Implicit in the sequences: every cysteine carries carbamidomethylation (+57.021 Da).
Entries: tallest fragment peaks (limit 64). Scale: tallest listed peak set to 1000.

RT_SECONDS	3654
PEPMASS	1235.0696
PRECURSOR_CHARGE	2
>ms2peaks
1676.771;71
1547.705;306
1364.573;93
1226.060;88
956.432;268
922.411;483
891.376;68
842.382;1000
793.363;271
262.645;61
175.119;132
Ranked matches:
1. SELIDLDYRPTEDEPFMNER, 0.90
Precursor error: +3.3 ppm
Share of listed intensity explained: 98%
Cleavages seen: 6 of 19
Organism: Brucella abortus
Precursor neutral mass: 2468.125 Da
Fragment annotation:
- y1, 175.119
- y6, 793.363
- y13++, 842.382
- y14-NH3++, 891.376
- y7, 922.411
- y15++, 956.432
- parent-H2O++, 1226.060
- y11, 1364.573
- b13, 1547.705
- b14, 1676.771

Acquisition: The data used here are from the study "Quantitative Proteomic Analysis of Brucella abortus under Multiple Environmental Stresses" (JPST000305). The analysed material came from Brucella abortus. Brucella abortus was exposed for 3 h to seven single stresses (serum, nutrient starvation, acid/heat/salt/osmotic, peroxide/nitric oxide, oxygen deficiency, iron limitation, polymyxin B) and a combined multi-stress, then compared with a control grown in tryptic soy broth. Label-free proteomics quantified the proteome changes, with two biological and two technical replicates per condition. Experimental condition: strain: 104-M; material: cells. enzyme=trypsin. Instrument used: Q Exactive.